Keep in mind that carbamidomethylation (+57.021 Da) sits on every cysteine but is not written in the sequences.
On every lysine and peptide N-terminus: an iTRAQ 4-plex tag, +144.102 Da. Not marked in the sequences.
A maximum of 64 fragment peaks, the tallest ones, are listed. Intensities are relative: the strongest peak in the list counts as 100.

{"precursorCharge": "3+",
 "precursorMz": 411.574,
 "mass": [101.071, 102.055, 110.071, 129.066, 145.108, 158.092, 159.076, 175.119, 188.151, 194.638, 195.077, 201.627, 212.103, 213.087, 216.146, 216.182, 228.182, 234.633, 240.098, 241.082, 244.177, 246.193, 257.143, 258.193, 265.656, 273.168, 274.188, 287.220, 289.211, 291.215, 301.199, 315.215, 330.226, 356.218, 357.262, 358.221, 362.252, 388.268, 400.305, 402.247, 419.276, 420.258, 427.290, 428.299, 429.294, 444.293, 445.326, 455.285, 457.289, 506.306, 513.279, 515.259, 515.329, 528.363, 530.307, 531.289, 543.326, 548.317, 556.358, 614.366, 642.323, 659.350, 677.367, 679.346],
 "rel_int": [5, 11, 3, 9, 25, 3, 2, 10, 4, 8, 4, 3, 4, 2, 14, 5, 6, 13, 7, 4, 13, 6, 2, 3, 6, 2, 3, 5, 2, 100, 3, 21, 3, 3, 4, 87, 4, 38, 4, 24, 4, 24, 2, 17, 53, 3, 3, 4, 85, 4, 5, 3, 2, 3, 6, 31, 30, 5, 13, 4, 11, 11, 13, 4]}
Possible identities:
- VNVVEQEK	99%
Bond coverage: 7 of 7
Residues the ladder does not order: none
Ion assignments: y1 = 291.215 | b2 = 358.221 | b3 = 457.289 | a3 = 429.294 | y3-NH3 = 531.289 | cleaved tag = 145.108 | y2 = 420.258 | y2-H2O = 402.247 | b1 = 244.177 | b4 = 556.358 | y4-H2O = 659.350 | E immonium = 102.055 | y3-H2O = 530.307 | y3-H2O 2+ = 265.656 | a1 = 216.182 | y3 = 548.317 | Q immonium = 101.071 | a2 = 330.226 | y1-NH3 = 274.188 | a4 = 528.363 | y2-H2O 2+ = 201.627

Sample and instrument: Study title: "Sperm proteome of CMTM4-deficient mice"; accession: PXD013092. Species of origin: Mus musculus. The sample: material: sperm; itraq mix: Cmtm4 knockout and wild type. Digestion protease: trypsin. Spectra from Q Exactive.